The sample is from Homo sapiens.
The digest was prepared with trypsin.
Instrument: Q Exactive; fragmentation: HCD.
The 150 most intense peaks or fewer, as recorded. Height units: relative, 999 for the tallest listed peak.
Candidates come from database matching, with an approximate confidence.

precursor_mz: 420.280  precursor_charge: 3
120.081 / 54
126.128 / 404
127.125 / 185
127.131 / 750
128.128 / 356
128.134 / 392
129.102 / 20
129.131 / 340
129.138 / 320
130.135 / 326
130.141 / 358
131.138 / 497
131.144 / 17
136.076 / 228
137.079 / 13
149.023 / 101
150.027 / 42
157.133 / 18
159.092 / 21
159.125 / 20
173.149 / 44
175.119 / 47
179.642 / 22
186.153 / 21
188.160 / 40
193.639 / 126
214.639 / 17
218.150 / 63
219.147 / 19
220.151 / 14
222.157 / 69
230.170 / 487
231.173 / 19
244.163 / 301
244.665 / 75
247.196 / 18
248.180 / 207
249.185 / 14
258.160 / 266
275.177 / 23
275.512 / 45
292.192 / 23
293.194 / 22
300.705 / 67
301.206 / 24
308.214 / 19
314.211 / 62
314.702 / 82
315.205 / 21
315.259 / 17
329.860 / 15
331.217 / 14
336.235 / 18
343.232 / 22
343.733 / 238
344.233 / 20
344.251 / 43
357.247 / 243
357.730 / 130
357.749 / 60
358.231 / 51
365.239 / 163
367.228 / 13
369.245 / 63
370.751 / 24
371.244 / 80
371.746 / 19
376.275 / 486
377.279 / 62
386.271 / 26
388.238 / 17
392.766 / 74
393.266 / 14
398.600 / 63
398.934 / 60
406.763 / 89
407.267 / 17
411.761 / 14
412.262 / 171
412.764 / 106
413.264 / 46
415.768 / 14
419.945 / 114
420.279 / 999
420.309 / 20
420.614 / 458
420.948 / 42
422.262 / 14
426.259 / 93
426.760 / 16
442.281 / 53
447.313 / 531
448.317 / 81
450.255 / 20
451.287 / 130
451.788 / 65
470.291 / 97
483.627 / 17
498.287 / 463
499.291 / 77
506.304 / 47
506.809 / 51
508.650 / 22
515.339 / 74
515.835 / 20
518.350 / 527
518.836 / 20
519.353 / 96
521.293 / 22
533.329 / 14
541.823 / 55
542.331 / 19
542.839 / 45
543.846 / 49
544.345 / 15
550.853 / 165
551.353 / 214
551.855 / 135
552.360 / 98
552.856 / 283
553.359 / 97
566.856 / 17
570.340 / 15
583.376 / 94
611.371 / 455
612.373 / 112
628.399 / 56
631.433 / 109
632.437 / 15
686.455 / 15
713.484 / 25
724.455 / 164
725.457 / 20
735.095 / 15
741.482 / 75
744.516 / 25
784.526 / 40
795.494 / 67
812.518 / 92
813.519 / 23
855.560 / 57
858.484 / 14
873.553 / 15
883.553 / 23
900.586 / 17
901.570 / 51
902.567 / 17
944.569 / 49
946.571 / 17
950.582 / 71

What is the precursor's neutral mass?
The expression (m/z − 1.00728) × 3 evaluates to 1257.818 Da.

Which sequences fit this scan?
[TMT6plex]-RELLAAK[TMT6plex] [99%]

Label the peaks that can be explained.
376.28: y1; 447.31: y2; 518.35: y3; 631.43: y4; 744.52: y5; 873.55: y6; 386.27: b1; 193.64: b1++; 258.16: b2++; 628.40: b3; 314.70: b3++; 741.48: b4; 371.24: b4++; 812.52: b5; 406.76: b5++; 883.55: b6; 442.28: b6++; 498.29: b2-NH3; 611.37: b3-NH3; 724.46: b4-NH3; 795.49: b5-NH3; 713.48: a4; 784.53: a5; 855.56: a6; 420.28: prec+++; 230.17: cleaved tag; 126.13: reporter; 127.13: reporter; 127.13: reporter; 128.13: reporter; 128.13: reporter; 129.13: reporter; 129.14: reporter; 130.14: reporter; 130.14: reporter; 131.14: reporter; 131.14: reporter; 231.17: cleaved tag M+1; 315.21: b3++ M+1; 371.75: b4++ M+1; 377.28: y1 M+1; 407.27: b5++ M+1; 420.61: prec+++ M+1; 420.95: prec+++ M+2; 448.32: y2 M+1; 499.29: b2-NH3 M+1; 519.35: y3 M+1; 612.37: b3-NH3 M+1; 632.44: y4 M+1; 725.46: b4-NH3 M+1; 813.52: b5 M+1

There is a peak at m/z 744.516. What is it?
The peak at m/z 744.516 is assigned to y5, which represents the last 5 residues (LLAAK), charge 1+.

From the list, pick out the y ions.
y1, y2, y3, y4, y5 and y6.

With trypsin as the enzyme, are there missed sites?
Yes, 1: after R1.

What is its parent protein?
Nuclear receptor ROR-gamma (RORC, P51449), residues 13 to 19 (shared; other genes: 1).